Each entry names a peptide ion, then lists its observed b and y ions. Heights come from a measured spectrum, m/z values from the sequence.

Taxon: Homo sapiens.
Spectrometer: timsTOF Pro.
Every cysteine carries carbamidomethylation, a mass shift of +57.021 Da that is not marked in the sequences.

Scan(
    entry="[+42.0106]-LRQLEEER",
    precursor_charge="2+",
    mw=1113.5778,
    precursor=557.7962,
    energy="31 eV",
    msms=[(433.204,1.00,"y3+"),(803.389,0.92,"y6+"),(675.331,0.88,"y5+"),(562.247,0.76,"y4+"),(682.388,0.71,"b5+")]
)

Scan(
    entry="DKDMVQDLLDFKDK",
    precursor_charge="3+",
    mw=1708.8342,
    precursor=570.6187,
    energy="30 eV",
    msms=[(589.265,1.00,"b5+"),(765.414,0.60,"y6+"),(652.330,0.50,"y5+"),(416.679,0.49,"b7++"),(359.156,0.43,"b3+"),(878.498,0.41,"y7+"),(537.303,0.40,"y4+"),(782.372,0.38,"b13++"),(832.351,0.38,"b7+"),(359.165,0.34,"b6++"),(945.435,0.34,"b8+"),(717.324,0.33,"b6+"),(993.525,0.32,"y8+"),(1173.546,0.26,"b10+"),(490.197,0.24,"b4+"),(1121.584,0.16,"y9+"),(390.235,0.10,"y3+")]
)

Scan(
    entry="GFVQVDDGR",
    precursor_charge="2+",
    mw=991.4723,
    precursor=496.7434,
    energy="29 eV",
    msms=[(561.263,1.00,"y5+"),(689.321,0.64,"y6+"),(788.390,0.49,"y7+"),(347.167,0.35,"y3+"),(432.224,0.24,"b4+"),(462.194,0.20,"y4+"),(232.140,0.17,"y2+"),(531.293,0.11,"b5+")]
)

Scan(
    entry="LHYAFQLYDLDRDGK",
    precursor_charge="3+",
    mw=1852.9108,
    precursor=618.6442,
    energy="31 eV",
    msms=[(802.391,1.00,"y13++"),(414.214,0.93,"b3+"),(485.251,0.74,"b4+"),(632.319,0.73,"b5+"),(818.400,0.72,"y7+"),(243.129,0.72,"b4++"),(981.464,0.65,"y8+"),(685.341,0.60,"y11++"),(590.289,0.56,"y5+"),(760.378,0.52,"b6+"),(475.262,0.51,"y4+"),(1094.548,0.38,"y9+"),(576.280,0.34,"b9++"),(1222.606,0.23,"y10+"),(873.462,0.22,"b7+"),(703.373,0.15,"y6+")]
)